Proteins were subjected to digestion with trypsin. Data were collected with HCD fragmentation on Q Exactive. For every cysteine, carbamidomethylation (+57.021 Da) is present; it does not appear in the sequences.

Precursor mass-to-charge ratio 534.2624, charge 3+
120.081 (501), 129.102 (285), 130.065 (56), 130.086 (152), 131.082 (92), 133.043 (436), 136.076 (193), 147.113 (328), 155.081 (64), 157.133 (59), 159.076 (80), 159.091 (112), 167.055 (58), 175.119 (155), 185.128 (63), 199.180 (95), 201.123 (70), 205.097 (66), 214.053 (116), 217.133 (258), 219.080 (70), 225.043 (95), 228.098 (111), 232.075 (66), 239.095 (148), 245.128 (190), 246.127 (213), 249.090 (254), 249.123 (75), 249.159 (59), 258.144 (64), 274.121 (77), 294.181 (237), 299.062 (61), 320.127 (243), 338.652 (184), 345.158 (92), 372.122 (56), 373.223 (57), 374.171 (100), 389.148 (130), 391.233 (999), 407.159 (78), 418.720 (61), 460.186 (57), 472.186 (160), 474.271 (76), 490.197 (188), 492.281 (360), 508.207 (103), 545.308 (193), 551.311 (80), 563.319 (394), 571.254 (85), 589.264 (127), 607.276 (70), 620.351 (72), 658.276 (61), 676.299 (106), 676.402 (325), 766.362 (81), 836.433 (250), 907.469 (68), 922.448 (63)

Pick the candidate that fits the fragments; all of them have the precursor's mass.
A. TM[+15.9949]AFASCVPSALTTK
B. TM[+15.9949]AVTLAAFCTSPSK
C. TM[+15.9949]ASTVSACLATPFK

(C)
Matched b and y ions stand at 4 for A, 3 for B and 14 for C.

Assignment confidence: 99%
Marked peaks: 147.113 is y1, 294.181 is y2, 391.233 is y3, 492.281 is y4, 563.319 is y5, 676.402 is y6, 836.433 is y7, 418.720 is y7++, 907.469 is y8, 249.090 is b2, 320.127 is b3, 407.159 is b4, 508.207 is b5, 607.276 is b6, 129.102 is y1-H2O, 130.086 is y1-NH3, 373.223 is y3-H2O, 474.271 is y4-H2O, 545.308 is y5-H2O, 389.148 is b4-H2O, 490.197 is b5-H2O, 589.264 is b6-H2O, 676.299 is b7-H2O, 131.082 is int. AS-CO, 157.133 is int. LA-CO, 159.076 is int. AS, 185.128 is int. LA, 201.123 is int. TV, 217.133 is int. PF-CO, 219.080 is int. M[+15.9949]A, 232.075 is int. AC, 245.128 is int. PF, 246.127 is int. CL-CO, 258.144 is int. VSA, 274.121 is int. CL, 345.158 is int. ACL, 120.081 is imm. F, 133.043 is imm. C(cam)